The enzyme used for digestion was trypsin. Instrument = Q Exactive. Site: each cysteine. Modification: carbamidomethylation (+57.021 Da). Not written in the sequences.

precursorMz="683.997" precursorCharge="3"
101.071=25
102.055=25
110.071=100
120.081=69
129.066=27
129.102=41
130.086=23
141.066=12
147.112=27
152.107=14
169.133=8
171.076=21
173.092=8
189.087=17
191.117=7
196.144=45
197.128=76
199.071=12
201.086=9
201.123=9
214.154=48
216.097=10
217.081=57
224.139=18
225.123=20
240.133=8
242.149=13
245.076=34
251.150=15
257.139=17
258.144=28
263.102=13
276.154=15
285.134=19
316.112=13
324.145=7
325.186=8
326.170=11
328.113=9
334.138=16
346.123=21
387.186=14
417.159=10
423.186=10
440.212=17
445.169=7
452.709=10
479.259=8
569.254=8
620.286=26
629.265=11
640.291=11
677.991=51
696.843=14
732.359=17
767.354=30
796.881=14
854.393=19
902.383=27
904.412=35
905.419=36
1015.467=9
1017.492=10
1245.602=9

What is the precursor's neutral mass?
Multiplying (m/z − 1.00728) by 3 gives a neutral mass of 2048.969 Da.

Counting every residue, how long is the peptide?
Its length is 17 residues.

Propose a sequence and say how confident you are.
QLTDEAFDILHFSQEEK
Est. probability: 99%

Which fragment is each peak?
* 101.071 = a1
* 102.055 = E immonium
* 110.071 = H immonium
* 120.081 = F immonium
* 129.102 = y1-H2O
* 130.086 = y1-NH3
* 147.112 = y1
* 173.092 = EA-CO internal
* 189.087 = TD-CO internal
* 199.071 = TD-H2O internal
* 201.086 = EA internal
* 214.154 = a2
* 216.097 = SQ internal
* 217.081 = TD internal
* 224.139 = b2-H2O
* 225.123 = b2-NH3
* 242.149 = b2
* 245.076 = DE internal
* 251.150 = LH internal
* 257.139 = HF-CO internal
* 258.144 = y2-H2O
* 263.102 = FD internal
* 276.154 = y2
* 285.134 = HF internal
* 316.112 = DEA internal
* 325.186 = b3-H2O
* 326.170 = b3-NH3
* 328.113 = TDE-H2O internal
* 334.138 = AFD internal
* 346.123 = TDE internal
* 387.186 = y3-H2O
* 417.159 = TDEA internal
* 440.212 = b4-H2O
* 452.709 = y7(2+)
* 479.259 = DILH internal
* 569.254 = b5-H2O
* 620.286 = y5
* 640.291 = b6-H2O
* 677.991 = precursor-H2O(3+)
* 696.843 = y11(2+)
* 732.359 = y12(2+)
* 767.354 = y6
* 796.881 = y13(2+)
* 854.393 = y14(2+)
* 902.383 = b8-H2O
* 904.412 = y7
* 905.419 = y7 M+1
* 1015.467 = b9-H2O
* 1017.492 = y8
* 1245.602 = y10

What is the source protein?
Bm3307 (bma-unc-54.1, A0A0H5S2M8), residues 312 to 328 (not unique: other genes encoding it, 1).

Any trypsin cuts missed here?
None.

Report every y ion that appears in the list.
y1, y2, y5, y6, y7, y8, y10, y11, y12, y13 and y14.